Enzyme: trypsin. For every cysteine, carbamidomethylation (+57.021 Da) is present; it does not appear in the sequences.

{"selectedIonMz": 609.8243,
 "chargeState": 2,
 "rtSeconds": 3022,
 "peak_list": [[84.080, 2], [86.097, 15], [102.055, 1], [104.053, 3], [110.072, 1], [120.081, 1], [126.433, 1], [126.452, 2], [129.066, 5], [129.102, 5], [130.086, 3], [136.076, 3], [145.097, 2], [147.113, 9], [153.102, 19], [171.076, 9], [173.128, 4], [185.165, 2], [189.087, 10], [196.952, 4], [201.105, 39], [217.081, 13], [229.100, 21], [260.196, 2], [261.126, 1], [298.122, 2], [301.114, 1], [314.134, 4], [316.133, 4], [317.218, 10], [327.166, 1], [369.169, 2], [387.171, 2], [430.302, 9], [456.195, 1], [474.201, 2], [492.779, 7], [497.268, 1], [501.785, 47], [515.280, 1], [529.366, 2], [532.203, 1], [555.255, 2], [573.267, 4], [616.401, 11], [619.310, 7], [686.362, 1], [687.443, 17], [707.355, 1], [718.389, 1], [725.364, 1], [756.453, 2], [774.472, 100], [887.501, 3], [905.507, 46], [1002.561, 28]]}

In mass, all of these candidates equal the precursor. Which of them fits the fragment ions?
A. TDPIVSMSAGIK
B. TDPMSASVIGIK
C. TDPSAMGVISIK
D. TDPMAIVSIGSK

Option B, TDPMSASVIGIK. The matched b and y ions number 8 for A, 14 for B, 8 for C and 7 for D.

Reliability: near certain
Marked peaks: 774.472 is y8; 501.785 is y10++; 905.507 is y9; 201.105 is PM-CO internal; 1002.561 is y10; 229.100 is PM internal; 687.443 is y7; 86.097 is immonium L/I; 217.081 is b2; 616.401 is y6; 317.218 is y3; 189.087 is a2; 147.113 is y1; 430.302 is y4; 492.779 is y10-H2O++; 129.102 is y1-H2O; 316.133 is PMS internal; 314.134 is b3; 573.267 is PMSASV internal; 104.053 is immonium M; 130.086 is y1-NH3; 887.501 is y9-H2O; 84.080 is immonium K-NH3; 298.122 is PMS-H2O internal; 387.171 is PMSA internal; 756.453 is y8-H2O; 529.366 is y5; 260.196 is y2; 474.201 is PMSAS internal; 532.203 is b5